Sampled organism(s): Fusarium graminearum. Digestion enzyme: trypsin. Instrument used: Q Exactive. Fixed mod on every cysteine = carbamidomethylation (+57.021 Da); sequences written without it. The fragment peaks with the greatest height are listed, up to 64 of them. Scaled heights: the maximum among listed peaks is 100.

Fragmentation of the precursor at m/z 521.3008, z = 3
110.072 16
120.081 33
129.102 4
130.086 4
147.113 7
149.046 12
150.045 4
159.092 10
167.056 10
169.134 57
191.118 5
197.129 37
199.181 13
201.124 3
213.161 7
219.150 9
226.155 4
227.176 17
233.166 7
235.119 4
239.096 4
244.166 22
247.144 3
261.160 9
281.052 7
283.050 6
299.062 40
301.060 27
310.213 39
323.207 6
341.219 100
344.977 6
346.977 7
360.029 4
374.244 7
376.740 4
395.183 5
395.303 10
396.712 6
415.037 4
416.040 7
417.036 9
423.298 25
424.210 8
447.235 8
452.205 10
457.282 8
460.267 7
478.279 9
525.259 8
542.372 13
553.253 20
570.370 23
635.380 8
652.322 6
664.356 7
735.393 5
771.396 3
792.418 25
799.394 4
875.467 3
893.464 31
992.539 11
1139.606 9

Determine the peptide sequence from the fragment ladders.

The neutral mass is 1560.881 Da for the 3+ precursor at m/z 521.3008.

y ladder, starting at 19.018 for water plus a proton, read from the C-terminus:
y1 147.113: +128.095 = K
y2 244.166: +97.053 = P
y3 341.219: +97.053 = P
y4 478.279: +137.060 = H
y5 664.356: +186.077 = W
y6 735.393: +71.037 = A
y7 792.418: +57.025 = G
y8 893.464: +101.046 = T
y9 992.539: +99.075 = V
y10 1139.606: +147.067 = F
Interval from the last y ion to the full peptide (MH+): 422.28 = unidentified residues

b series read N-terminus first; origin at a proton (1.007):
b2 197.129: +196.122 = perhaps P + V (order unknown)
b3 310.213: +113.084 = L/I
b4 423.298: +113.085 = L/I
b5 570.370: +147.072 = F

Combined: [196.122]LLFVTGAWHPPK. These steps give only the mass of each gap. Any L could be I.

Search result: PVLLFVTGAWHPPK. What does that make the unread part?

PV accounts for the 196.122 gap (calc. 196.121).
Total: 1560.882 Da calculated, 1560.881 Da from the precursor.

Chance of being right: 0.99
Peak identities: 147.113 is y_1, 244.166 is y_2, 341.219 is y_3, 478.279 is y_4, 664.356 is y_5, 735.393 is y_6, 792.418 is y_7, 396.712 is y_7^2+, 893.464 is y_8, 447.235 is y_8^2+, 992.539 is y_9, 1139.606 is y_10, 197.129 is b_2, 310.213 is b_3, 423.298 is b_4, 570.370 is b_5, 129.102 is y_1-H2O, 130.086 is y_1-NH3, 226.155 is y_2-H2O, 323.207 is y_3-H2O, 460.267 is y_4-H2O, 169.134 is a_2, 395.303 is a_4, 542.372 is a_5, 199.181 is int(LL-CO), 201.124 is int(VT), 213.161 is int(VL), 219.150 is int(FV-CO), 227.176 is int(LL), 233.166 is int(LF-CO), 235.119 is int(HP), 247.144 is int(FV), 261.160 is int(LF), 374.244 is int(LLF), 395.183 is int(AWH), 452.205 is int(GAWH), 110.072 is H immonium, 120.081 is F immonium, 159.092 is W immonium